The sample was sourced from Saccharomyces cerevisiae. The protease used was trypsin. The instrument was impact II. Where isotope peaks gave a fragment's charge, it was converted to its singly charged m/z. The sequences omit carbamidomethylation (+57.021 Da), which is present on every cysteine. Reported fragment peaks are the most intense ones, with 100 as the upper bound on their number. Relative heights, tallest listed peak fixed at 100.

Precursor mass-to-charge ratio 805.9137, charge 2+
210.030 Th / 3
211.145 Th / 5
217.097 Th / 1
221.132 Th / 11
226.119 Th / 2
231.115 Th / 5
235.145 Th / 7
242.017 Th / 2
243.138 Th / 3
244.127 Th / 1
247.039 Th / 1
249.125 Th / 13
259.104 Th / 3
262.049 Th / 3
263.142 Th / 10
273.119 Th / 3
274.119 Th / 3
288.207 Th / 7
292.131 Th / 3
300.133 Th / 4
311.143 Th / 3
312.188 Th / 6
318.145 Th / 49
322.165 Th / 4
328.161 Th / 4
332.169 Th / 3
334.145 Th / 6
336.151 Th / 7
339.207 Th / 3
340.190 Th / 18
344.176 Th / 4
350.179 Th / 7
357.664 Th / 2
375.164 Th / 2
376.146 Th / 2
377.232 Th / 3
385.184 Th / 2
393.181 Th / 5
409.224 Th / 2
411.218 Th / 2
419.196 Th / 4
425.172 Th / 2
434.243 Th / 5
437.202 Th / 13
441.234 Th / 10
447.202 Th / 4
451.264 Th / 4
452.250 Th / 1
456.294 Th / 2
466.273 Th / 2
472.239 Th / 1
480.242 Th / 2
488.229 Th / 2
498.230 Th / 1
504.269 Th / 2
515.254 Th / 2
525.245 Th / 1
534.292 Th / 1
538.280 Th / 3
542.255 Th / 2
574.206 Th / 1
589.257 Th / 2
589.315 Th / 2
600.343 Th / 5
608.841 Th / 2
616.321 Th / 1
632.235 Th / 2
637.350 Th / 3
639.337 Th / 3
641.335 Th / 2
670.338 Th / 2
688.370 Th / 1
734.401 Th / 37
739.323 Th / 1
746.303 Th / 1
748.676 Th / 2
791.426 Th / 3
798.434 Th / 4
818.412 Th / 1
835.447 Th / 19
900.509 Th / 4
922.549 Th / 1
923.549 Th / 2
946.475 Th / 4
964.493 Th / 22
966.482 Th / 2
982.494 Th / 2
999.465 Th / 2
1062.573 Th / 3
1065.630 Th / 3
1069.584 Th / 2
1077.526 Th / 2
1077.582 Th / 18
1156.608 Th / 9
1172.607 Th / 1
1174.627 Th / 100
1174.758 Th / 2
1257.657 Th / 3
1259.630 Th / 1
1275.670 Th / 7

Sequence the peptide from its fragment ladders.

A precursor at m/z 805.9137 with charge 2+ means a neutral mass of 1609.813 Da.

y-ion ladder, read starting at the C-terminus, from H2O plus a proton (19.018):
y2 288.207: +269.189 = possibly L/I + R
y3 451.264: +163.057 = Y
y4 637.350: +186.086 = W
y5 734.401: +97.051 = P
y6 835.447: +101.046 = T
y7 964.493: +129.046 = E
y8 1077.582: +113.089 = L/I
y9 1174.627: +97.045 = P
y10 1275.670: +101.043 = T
From the last y ion to the whole peptide (MH+): 335.15 = residues not identified by this step

b series, read from the N-terminus, beginning at a proton (1.007):
b(n) 336.151: +335.144 = residues not identified by this step
b(n) 437.202: +101.051 = T

Combined: [335.144 Da]TPLETPWY[269.189 Da]. These steps give only the mass of each gap. Mass does not tell L from I, so L stands for either.

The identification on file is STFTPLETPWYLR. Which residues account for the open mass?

Gap 335.144 -> STF (335.148)
Gap 269.189 -> LR (269.185)
Whole peptide: calculated 1609.814 Da, measured 1609.813.

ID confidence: confident, 99%
Peak identities:
| m/z | ion |
|---|---|
| 211.145 | PL internal |
| 231.115 | TF-H2O internal |
| 249.125 | TF internal |
| 288.207 | y2 |
| 318.145 | b3-H2O |
| 336.151 | b3 |
| 409.224 | y6-H2O(2+) |
| 419.196 | b4-H2O |
| 434.243 | y3-NH3 |
| 437.202 | b4 |
| 441.234 | TPLE internal |
| 447.202 | PWY internal |
| 451.264 | y3 |
| 637.350 | y4 |
| 734.401 | y5 |
| 818.412 | y6-NH3 |
| 835.447 | y6 |
| 946.475 | y7-H2O |
| 964.493 | y7 |
| 1077.582 | y8 |
| 1156.608 | y9-H2O |
| 1174.627 | y9 |
| 1257.657 | y10-H2O |
| 1275.670 | y10 |